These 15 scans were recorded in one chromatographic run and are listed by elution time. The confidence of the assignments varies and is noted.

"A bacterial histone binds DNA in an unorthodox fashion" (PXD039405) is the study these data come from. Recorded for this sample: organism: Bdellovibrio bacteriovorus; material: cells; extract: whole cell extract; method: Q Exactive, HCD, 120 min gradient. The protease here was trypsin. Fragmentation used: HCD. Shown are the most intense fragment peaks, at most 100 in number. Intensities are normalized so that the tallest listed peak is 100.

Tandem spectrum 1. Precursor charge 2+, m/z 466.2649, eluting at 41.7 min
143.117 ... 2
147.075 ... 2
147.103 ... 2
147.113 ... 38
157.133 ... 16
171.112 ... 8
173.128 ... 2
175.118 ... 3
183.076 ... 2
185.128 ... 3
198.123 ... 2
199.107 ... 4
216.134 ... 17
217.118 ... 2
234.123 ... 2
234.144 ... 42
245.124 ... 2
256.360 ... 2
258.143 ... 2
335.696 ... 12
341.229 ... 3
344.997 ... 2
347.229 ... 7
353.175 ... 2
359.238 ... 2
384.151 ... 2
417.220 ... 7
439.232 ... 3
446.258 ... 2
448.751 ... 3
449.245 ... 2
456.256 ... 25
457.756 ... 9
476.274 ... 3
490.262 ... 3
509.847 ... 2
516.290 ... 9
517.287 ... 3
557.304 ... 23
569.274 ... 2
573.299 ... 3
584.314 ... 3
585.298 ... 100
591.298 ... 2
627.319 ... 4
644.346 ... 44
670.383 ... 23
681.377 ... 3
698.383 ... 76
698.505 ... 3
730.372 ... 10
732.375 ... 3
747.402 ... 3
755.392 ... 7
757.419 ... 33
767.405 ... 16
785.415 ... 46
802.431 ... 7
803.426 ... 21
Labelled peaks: 147.113 (y1), 157.133 (a2), 185.128 (b2), 216.134 (y2-18), 217.118 (y2-17), 234.144 (y2), 341.229 (b3), 347.229 (y3), 439.232 (b4-17), 456.256 (b4), 476.274 (y4), 557.304 (a5), 585.298 (b5), 591.298 (y5), 670.383 (a6), 698.383 (b6), 730.372 (y6-17), 747.402 (y6), 757.419 (a7), 767.405 (b7-18), 785.415 (b7)
Peptide matches:
1) AIRDELSK: 0.99
Chemical formula: C39H70N12O14; Bonds covered: 6 of 7; Order taken from the database: A1-I2

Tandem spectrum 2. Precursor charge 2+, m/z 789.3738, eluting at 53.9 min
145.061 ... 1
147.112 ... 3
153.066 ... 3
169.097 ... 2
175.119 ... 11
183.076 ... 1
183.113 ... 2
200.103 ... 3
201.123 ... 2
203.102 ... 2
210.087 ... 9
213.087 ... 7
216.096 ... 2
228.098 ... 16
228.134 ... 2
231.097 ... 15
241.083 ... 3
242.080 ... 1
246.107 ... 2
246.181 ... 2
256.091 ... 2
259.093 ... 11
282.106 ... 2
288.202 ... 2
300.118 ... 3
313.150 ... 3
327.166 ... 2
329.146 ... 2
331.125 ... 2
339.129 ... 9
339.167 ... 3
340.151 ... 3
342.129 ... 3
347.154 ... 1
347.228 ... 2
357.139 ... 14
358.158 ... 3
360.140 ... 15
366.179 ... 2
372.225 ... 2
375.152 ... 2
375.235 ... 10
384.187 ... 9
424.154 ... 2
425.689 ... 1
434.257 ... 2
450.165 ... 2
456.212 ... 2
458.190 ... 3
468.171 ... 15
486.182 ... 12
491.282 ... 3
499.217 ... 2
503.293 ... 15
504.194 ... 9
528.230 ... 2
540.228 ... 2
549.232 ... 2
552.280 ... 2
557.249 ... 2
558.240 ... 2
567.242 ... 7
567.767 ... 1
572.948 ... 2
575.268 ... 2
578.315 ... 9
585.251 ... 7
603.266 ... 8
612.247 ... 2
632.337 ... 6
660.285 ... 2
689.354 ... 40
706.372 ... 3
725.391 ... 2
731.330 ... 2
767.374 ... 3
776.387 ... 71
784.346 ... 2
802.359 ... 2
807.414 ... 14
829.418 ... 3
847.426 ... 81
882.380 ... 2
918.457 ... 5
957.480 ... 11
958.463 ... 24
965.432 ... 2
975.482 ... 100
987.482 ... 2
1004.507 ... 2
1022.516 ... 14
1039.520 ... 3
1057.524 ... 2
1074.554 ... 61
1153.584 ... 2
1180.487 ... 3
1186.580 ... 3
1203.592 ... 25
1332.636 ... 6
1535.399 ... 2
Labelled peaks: 145.061 (b2), 175.119 (y1), 183.113 (internal SL-18), 200.103 (internal QA), 201.123 (internal SL), 203.102 (internal TE-28), 213.087 (internal TE-18), 216.096 (internal QS), 228.098 (b3-18), 228.134 (internal VQ), 231.097 (internal TE), 241.083 (internal EE-18), 246.107 (b3), 259.093 (internal EE), 288.202 (y2), 340.151 (internal EEV-18), 342.129 (internal TEE-18), 347.154 (a4), 357.139 (b4-18), 358.158 (internal EEV), 360.140 (internal TEE), 375.152 (b4), 375.235 (y3), 486.182 (b5-18), 503.293 (y4), 504.194 (b5), 575.268 (a6), 585.251 (b6-18), 603.266 (b6), 632.337 (y5), 689.354 (y6), 731.330 (b7), 776.387 (y7), 784.346 (b8-18), 802.359 (b8), 829.418 (y8-18), 847.426 (y8), 957.480 (y9-18), 958.463 (y9-17), 975.482 (y9), 1057.524 (y10-17), 1074.554 (y10), 1186.580 (y11-17), 1203.592 (y11), 1332.636 (y12)
Peptide matches:
1) GSTEEVQASGEQSLR: 0.99
Chemical formula: C62H104N20O28; Bonds covered: 13 of 14; Order taken from the database: G1-S2

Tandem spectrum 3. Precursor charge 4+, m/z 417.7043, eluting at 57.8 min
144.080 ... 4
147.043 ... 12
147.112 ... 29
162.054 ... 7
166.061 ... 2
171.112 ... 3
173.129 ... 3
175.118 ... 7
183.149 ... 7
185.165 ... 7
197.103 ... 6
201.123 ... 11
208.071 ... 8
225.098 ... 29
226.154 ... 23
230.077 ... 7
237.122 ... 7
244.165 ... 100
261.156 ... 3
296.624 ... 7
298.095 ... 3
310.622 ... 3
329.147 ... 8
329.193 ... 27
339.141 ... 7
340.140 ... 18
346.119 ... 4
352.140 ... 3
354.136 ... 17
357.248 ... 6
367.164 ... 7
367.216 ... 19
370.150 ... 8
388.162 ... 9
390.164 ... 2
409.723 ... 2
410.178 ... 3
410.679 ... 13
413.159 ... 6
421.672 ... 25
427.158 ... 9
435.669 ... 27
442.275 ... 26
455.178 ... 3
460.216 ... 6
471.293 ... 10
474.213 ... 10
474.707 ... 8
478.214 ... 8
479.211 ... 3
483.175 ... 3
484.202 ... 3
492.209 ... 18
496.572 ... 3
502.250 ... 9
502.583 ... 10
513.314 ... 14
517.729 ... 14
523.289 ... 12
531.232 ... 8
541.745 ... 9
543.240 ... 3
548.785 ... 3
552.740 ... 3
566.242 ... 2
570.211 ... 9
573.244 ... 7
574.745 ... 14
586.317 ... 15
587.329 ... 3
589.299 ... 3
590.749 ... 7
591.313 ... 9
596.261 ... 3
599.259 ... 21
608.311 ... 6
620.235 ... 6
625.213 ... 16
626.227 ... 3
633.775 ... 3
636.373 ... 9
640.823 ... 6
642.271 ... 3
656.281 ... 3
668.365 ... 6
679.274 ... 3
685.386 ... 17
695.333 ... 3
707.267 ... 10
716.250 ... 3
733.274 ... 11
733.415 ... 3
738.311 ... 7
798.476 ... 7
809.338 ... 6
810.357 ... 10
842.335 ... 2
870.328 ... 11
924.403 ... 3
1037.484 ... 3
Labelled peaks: 147.112 (y1), 226.154 (y2-18), 244.165 (y2), 329.147 (internal VDN), 339.141 (internal SHN), 346.119 (internal NAC(cam)), 357.248 (y3), 370.150 (b3-18), 388.162 (b3), 410.178 (internal SHNA), 427.158 (b7-17^2), 435.669 (b7^2), 471.293 (y4), 483.175 (internal HNAC(cam)), 492.209 (b8^2), 502.250 (y13^3), 502.583 (y13^3 13C), 541.745 (b9^2), 573.244 (b5), 586.317 (y5), 590.749 (b10-17^2), 599.259 (b10^2), 640.823 (y11^2), 656.281 (b11^2), 668.365 (y6-17), 685.386 (y6), 716.250 (b6-17), 733.274 (b6), 798.476 (y7), 842.335 (a7), 870.328 (b7)
Peptide matches:
1) YSHNAC(cam)HLVDNLPK: 0.99
Chemical formula: C72H110N22O22S; Bonds covered: 11 of 13; Order taken from the database: S2-H3, N4-A5

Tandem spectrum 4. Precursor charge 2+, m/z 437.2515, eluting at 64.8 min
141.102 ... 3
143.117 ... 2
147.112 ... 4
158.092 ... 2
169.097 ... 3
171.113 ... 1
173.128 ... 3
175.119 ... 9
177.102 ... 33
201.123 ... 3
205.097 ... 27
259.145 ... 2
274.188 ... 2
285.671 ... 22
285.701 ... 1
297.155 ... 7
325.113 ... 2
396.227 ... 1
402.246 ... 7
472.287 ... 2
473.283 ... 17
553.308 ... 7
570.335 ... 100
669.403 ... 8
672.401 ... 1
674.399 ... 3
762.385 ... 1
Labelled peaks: 141.102 (internal PA-28), 158.092 (y1-17), 169.097 (internal PA), 175.119 (y1), 177.102 (a2), 205.097 (b2), 274.188 (y2), 285.671 (y5^2), 297.155 (internal PAQ), 396.227 (internal VPAQ), 402.246 (y3), 473.283 (y4), 553.308 (y5-17), 570.335 (y5), 669.403 (y6)
Peptide matches:
1) GFVPAQVR: 0.99
Chemical formula: C40H64N12O10; Bonds covered: 6 of 7; Order taken from the database: G1-F2

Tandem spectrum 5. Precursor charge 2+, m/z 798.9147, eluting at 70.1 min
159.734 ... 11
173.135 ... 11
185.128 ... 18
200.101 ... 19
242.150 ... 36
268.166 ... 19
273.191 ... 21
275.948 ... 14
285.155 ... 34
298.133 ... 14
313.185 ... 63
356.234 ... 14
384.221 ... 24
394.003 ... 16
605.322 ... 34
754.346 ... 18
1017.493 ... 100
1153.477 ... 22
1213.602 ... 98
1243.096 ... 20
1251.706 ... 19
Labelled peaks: 242.150 (b3), 268.166 (internal APV), 313.185 (b4), 384.221 (b5), 605.322 (y7), 1017.493 (y11), 1213.602 (y13)
Peptide matches:
1) AAVAAPVPEADASSAAAK: 0.90
Chemical formula: C68H113N19O25; Bonds covered: 5 of 17; Order taken from the database: A1-V3, P6-V7, P8-D11, A12-K18

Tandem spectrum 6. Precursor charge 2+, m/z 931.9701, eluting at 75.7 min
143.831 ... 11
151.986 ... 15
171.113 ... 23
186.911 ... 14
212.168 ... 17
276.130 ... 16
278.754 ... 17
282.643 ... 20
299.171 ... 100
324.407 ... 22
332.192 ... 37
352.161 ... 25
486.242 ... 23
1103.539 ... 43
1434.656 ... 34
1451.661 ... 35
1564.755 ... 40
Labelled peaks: 171.113 (b2), 299.171 (b3), 332.192 (y3), 1434.656 (y14-17), 1564.755 (y15)
Peptide matches:
1) GIQINNTNNTGGAYINAK: 0.60
2) something unlisted: 0.40

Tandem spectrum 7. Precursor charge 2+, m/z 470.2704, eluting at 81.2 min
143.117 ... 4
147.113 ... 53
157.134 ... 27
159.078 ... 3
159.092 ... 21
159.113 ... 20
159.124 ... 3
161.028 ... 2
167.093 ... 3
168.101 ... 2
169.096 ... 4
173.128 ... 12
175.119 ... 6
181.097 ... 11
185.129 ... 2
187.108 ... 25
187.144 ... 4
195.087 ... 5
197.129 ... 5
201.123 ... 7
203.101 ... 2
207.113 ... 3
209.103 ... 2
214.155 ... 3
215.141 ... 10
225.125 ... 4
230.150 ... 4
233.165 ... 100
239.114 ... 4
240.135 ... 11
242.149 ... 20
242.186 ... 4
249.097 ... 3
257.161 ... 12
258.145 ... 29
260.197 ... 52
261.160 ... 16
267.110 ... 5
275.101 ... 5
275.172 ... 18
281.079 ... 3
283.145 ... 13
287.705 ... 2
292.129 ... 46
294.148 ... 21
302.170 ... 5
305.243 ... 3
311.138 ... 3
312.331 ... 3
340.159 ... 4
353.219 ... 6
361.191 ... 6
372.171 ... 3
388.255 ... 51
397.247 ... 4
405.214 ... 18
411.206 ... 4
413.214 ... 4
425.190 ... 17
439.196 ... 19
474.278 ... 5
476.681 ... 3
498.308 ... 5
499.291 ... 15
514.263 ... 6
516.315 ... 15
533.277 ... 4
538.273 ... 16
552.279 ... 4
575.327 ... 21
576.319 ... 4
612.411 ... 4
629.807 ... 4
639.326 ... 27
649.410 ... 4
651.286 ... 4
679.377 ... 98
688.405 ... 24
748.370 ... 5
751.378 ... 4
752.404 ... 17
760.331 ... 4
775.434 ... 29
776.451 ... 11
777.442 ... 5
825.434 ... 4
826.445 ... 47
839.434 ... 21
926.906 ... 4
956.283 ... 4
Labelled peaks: 147.113 (y1), 233.165 (a2), 257.161 (y2-18), 258.145 (y2-17), 261.160 (b2), 275.172 (y2), 388.255 (y3), 405.214 (y6-17^2), 439.196 (internal FYQ), 499.291 (y4-17), 516.315 (y4), 552.279 (b4), 679.377 (y5), 826.445 (y6)
Peptide matches:
1) LFYQLQK: 0.99
Chemical formula: C46H70N10O11; Bonds covered: 6 of 6; Order taken from the database: none

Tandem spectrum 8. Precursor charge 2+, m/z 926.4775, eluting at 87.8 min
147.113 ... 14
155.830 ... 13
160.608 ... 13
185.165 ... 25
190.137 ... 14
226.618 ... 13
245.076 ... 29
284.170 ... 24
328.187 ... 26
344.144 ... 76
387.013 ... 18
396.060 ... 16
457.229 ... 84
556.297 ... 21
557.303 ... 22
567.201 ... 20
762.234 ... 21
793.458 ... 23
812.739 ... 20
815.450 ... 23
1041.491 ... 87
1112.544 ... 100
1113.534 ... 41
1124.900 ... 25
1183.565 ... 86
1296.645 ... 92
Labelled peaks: 147.113 (y1), 185.165 (a2), 245.076 (internal DE), 284.170 (y2), 328.187 (b3), 344.144 (internal VDE), 457.229 (b4), 556.297 (b5), 793.458 (b8-18), 1041.491 (y9), 1112.544 (y10), 1183.565 (y11), 1296.645 (y12)
Peptide matches:
1) LVDEVLAANAQTVEDHK: 0.99
Chemical formula: C79H130N22O29; Bonds covered: 8 of 16; Order taken from the database: L1-D3, N9-D15

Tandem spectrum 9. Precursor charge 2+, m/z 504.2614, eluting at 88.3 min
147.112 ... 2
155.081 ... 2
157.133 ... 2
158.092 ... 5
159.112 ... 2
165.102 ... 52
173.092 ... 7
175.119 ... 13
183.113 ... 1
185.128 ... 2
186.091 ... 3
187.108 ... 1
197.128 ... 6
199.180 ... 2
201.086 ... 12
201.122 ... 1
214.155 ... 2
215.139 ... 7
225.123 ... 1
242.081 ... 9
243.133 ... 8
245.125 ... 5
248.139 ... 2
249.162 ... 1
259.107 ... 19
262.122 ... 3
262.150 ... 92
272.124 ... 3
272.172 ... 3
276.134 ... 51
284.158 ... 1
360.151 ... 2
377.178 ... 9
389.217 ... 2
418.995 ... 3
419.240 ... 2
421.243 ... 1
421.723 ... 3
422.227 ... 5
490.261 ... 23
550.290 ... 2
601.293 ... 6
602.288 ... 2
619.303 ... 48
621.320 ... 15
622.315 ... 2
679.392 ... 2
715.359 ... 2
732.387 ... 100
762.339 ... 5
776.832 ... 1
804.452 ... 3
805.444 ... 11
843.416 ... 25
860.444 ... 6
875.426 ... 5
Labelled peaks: 158.092 (y1-17), 175.119 (y1), 215.139 (internal IE-28), 225.123 (internal IE-18), 243.133 (internal IE), 245.125 (y2-17), 248.139 (a2), 259.107 (b2-17), 262.150 (y2), 276.134 (b2), 360.151 (y3-17), 377.178 (y3), 389.217 (b3), 421.723 (y7-18^2), 490.261 (y4), 601.293 (y5-18), 619.303 (y5), 715.359 (y6-17), 732.387 (y6), 843.416 (y7-17), 860.444 (y7)
Peptide matches:
1) FQIEIDSR: 0.99
Chemical formula: C44H70N12O15; Bonds covered: 7 of 7; Order taken from the database: none

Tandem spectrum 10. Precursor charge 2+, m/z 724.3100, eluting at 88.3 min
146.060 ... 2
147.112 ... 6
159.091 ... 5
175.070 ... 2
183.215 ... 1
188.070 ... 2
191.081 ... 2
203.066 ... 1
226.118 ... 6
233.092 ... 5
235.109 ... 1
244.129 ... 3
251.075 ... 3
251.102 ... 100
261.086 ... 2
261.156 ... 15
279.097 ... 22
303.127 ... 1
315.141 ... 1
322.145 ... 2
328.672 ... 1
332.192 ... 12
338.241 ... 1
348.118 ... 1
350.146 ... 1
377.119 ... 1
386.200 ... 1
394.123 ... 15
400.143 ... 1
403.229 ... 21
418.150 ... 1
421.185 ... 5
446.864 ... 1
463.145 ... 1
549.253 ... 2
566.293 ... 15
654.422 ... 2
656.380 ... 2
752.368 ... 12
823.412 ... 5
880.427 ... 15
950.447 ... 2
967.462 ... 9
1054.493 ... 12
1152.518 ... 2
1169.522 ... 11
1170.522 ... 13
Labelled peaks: 147.112 (y1), 159.091 (imm W), 175.070 (internal SS), 203.066 (internal DS), 235.109 (internal YA), 244.129 (y2-17), 251.102 (a2), 261.086 (b2-18), 261.156 (y2), 279.097 (b2), 303.127 (internal SSGA), 332.192 (y3), 386.200 (y4-17), 394.123 (b3), 403.229 (y4), 421.185 (internal AWY), 463.145 (b4-18), 566.293 (y5), 752.368 (y6), 823.412 (y7), 880.427 (y8), 967.462 (y9), 1054.493 (y10), 1169.522 (y11), 1170.522 (y11 13C)
Peptide matches:
1) DYDSSGAWYAANK: 0.99
Chemical formula: C64H86N16O23; Bonds covered: 11 of 12; Order taken from the database: D1-Y2

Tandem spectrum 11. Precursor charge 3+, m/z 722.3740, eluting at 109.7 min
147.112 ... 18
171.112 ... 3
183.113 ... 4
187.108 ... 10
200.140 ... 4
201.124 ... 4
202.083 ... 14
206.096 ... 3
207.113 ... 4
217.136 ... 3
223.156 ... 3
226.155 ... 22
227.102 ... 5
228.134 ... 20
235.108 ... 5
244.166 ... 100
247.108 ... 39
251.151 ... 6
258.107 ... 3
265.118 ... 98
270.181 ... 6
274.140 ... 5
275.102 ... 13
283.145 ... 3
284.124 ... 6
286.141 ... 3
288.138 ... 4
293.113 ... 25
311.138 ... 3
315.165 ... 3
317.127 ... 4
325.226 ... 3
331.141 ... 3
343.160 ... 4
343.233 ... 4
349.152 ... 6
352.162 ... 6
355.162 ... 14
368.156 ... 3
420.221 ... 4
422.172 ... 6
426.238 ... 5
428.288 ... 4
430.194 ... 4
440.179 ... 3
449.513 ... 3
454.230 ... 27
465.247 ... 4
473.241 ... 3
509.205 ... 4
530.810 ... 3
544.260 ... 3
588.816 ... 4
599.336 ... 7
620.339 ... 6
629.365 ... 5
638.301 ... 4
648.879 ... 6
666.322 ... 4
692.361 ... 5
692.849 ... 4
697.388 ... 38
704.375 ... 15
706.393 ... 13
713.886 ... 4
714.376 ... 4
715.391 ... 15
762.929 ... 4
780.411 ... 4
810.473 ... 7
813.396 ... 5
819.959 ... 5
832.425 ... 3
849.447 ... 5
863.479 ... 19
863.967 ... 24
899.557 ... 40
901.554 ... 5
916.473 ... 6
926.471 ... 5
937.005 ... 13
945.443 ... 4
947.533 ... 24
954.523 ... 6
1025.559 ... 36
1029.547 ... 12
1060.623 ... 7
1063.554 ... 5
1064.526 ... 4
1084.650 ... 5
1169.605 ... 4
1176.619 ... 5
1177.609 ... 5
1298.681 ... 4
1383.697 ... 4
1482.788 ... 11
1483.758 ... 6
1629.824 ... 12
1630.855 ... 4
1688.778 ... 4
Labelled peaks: 147.112 (y1), 171.112 (internal AV), 200.140 (internal NI-28), 202.083 (internal SN), 207.113 (internal FS-28), 223.156 (internal HI-28), 226.155 (y2-18), 227.102 (internal PE), 228.134 (internal NI), 235.108 (internal FS), 244.166 (y2), 251.151 (internal HI), 258.107 (internal EGA), 265.118 (a2), 275.102 (b2-18), 283.145 (internal YF-28), 284.124 (internal PEG), 293.113 (b2), 311.138 (internal YF), 315.165 (internal SNI), 325.226 (y3-18), 331.141 (internal FSN-18), 343.160 (internal NID), 343.233 (y3), 349.152 (internal FSN), 352.162 (internal DVH), 355.162 (internal PEGA), 422.172 (b3-18), 430.194 (internal SNID), 440.179 (b3), 454.230 (internal PEGAV), 465.247 (internal IDVH), 509.205 (b4-18), 530.810 (y10^2), 599.336 (y11^2), 648.879 (y12^2), 697.388 (y7), 706.393 (y13^2), 762.929 (y14^2), 810.473 (y8), 819.959 (y15^2), 863.479 (y16^2), 937.005 (y17^2), 947.533 (y9), 1060.623 (y10)
Peptide matches:
1) EYFSNIDVHIHLPEGAVPK: 0.99
Chemical formula: C100H149N25O29; Bonds covered: 14 of 18; Order taken from the database: E1-Y2, P13-A16

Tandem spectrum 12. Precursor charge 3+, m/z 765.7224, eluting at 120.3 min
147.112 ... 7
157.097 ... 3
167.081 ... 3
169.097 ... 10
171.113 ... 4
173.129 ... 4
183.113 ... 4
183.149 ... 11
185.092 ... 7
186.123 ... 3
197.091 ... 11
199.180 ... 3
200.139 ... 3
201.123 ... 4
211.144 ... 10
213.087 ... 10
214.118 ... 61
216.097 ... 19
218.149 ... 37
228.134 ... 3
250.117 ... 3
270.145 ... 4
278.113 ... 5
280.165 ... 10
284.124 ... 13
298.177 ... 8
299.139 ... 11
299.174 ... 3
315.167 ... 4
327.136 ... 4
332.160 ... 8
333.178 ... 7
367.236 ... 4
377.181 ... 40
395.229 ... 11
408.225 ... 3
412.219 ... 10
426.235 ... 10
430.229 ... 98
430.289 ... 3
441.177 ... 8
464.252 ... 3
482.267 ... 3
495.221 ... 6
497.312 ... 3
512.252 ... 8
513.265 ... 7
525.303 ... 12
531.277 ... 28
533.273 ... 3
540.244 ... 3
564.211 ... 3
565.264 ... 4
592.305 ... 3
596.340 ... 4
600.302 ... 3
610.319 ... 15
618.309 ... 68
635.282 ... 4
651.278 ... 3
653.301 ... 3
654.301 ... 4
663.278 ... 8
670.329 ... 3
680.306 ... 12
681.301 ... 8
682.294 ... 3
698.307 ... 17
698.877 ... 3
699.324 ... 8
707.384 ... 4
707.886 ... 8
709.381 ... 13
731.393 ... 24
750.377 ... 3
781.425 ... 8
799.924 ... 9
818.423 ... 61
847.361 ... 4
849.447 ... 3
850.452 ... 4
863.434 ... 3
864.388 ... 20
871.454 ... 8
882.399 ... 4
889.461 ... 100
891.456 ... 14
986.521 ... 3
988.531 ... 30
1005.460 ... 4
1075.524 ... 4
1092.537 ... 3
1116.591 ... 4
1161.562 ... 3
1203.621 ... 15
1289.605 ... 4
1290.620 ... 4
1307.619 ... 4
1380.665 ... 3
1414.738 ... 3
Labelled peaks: 147.112 (y1), 157.097 (internal PS-28), 167.081 (internal PS-18), 171.113 (internal VA), 183.149 (internal PL-28), 185.092 (internal PS), 186.123 (a2), 197.091 (b2-17), 200.139 (y2-18), 201.123 (y2-17), 211.144 (internal PL), 213.087 (internal PD), 214.118 (b2), 216.097 (internal SQ), 218.149 (y2), 228.134 (internal QV), 250.117 (internal NY-28), 278.113 (internal NY), 280.165 (internal SPL-18), 284.124 (internal PDA), 298.177 (internal SPL), 299.139 (internal YY-28), 315.167 (y3-18), 327.136 (internal YY), 333.178 (y3), 377.181 (b3), 395.229 (internal PSPL), 412.219 (y4-18), 426.235 (internal PLSQ), 430.229 (y4), 441.177 (internal NYY), 512.252 (a4), 513.265 (y5-18), 525.303 (internal PLSQV), 531.277 (y5), 540.244 (b4), 596.340 (internal PLSQVA), 600.302 (y6-18), 610.319 (internal PSPLSQ), 618.309 (y6), 680.306 (b6-18), 707.384 (y14^2), 731.393 (y7), 818.423 (y8), 864.388 (b8-18), 871.454 (y9-18), 882.399 (b8), 889.461 (y9), 988.531 (y10), 1092.537 (b10), 1116.591 (y11), 1161.562 (b11-18), 1203.621 (y12), 1289.605 (b12-18), 1290.620 (b12-18 13C), 1307.619 (b12)
Peptide matches:
1) VNYYGTPSPLSQVASISTPDAK: 0.99
Chemical formula: C102H159N25O35; Bonds covered: 16 of 21; Order taken from the database: V1-N2, G5-S8, P9-L10

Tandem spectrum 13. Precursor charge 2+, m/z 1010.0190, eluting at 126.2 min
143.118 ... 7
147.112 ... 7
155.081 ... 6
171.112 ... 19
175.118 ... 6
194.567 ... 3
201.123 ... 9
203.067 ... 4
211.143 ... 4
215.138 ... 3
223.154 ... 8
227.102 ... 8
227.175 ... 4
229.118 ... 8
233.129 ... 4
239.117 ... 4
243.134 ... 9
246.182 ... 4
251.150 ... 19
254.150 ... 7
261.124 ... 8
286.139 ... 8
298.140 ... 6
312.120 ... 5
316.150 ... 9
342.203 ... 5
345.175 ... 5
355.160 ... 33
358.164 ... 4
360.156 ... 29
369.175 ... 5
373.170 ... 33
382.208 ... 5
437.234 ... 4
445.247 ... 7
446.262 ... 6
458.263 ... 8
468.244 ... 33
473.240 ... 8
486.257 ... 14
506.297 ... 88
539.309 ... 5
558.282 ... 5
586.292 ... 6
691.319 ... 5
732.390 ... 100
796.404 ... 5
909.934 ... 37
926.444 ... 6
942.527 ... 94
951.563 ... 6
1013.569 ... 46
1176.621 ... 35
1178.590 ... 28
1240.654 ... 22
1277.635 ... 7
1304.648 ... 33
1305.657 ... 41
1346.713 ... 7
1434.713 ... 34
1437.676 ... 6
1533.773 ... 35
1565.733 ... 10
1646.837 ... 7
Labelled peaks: 143.118 (a2), 147.112 (y1), 171.112 (b2), 201.123 (internal SI), 203.067 (internal DS), 211.143 (internal PL), 227.102 (internal PE), 229.118 (internal VE), 233.129 (internal PY-28), 246.182 (y2), 261.124 (internal PY), 286.139 (b3), 298.140 (internal DSI-18), 316.150 (internal DSI), 342.203 (internal IVE), 345.175 (a4), 355.160 (b4-18), 373.170 (b4), 468.244 (b5-18), 486.257 (b5), 506.297 (y4), 732.390 (y6), 942.527 (y8), 1013.569 (y9), 1176.621 (y10), 1305.657 (y11), 1434.713 (y12), 1533.773 (y13), 1646.837 (y14)
Peptide matches:
1) AVDSIVEEYAPLPEPYVK: 0.99
Chemical formula: C94H143N19O30; Bonds covered: 13 of 17; Order taken from the database: A1-V2, P11-L12, P13-E14, P15-Y16

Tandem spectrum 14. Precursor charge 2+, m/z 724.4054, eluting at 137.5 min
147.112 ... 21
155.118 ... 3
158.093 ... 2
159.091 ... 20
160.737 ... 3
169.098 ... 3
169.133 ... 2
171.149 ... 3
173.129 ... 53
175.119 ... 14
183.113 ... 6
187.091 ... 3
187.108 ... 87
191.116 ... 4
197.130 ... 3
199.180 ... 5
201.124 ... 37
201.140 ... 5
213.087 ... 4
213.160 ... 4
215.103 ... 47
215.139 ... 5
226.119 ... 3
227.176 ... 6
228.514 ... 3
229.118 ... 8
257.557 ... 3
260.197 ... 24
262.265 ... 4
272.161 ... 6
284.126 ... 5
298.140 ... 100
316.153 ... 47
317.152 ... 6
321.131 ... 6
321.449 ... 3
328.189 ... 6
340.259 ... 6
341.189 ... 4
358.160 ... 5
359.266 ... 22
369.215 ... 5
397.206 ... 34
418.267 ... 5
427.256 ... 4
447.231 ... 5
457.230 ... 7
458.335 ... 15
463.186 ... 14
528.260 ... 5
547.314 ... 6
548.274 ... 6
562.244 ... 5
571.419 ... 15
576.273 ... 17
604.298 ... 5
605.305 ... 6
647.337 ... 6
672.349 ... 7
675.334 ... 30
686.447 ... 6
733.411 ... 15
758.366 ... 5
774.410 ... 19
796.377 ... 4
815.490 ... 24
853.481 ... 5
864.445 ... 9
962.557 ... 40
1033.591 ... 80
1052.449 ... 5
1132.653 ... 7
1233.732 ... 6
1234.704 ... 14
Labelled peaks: 147.112 (y1), 173.129 (internal VT-28), 183.113 (internal VT-18), 187.108 (a2), 201.124 (internal VT), 213.160 (internal LV), 215.103 (b2), 229.118 (internal DL), 260.197 (y2), 272.161 (internal TVA), 298.140 (b3-18), 316.153 (b3), 328.189 (internal DLV), 358.160 (internal EDL), 359.266 (y3), 397.206 (b4-18), 427.256 (internal DLVV), 457.230 (internal EDLV), 458.335 (y4), 463.186 (internal AFED), 571.419 (y5), 686.447 (y6), 815.490 (y7), 962.557 (y8), 1033.591 (y9), 1132.653 (y10)
Peptide matches:
1) DVTVAFEDLVVLK: 0.99
Chemical formula: C67H110N14O21; Bonds covered: 11 of 12; Order taken from the database: D1-V2
Further peaks fit a co-eluting peptide: ILLVYEDYADLMSVEGTLK [z=3] - 227.176 (b2), 340.259 (b3), 418.267 (y4), 733.411 (y7), 864.445 (y8)

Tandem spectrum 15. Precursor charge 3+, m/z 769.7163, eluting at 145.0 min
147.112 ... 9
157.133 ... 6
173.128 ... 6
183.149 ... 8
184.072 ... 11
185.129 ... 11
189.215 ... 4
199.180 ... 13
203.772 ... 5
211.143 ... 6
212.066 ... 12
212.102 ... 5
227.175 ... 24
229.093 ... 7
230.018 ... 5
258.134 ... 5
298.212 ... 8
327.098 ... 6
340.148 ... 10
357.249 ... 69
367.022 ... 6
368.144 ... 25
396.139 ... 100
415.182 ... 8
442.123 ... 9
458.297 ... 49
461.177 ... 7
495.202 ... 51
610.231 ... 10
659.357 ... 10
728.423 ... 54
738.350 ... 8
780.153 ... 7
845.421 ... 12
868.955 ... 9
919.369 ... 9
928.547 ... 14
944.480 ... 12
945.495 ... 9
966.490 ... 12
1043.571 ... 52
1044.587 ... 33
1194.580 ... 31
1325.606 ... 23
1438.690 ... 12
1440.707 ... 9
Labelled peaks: 147.112 (y1), 212.066 (b2-17), 229.093 (b2), 327.098 (b3-17), 442.123 (b4-17), 659.357 (y5), 738.350 (b7-18), 845.421 (y7), 944.480 (y8), 1194.580 (y10), 1325.606 (y11), 1438.690 (y12)
Peptide matches:
1) NNDDIAIIIMSYVADHDIFK: 0.90
Chemical formula: C103H159N25O33S; Bonds covered: 8 of 19; Order taken from the database: D3-I8, S11-Y12, A14-D15, H16-F19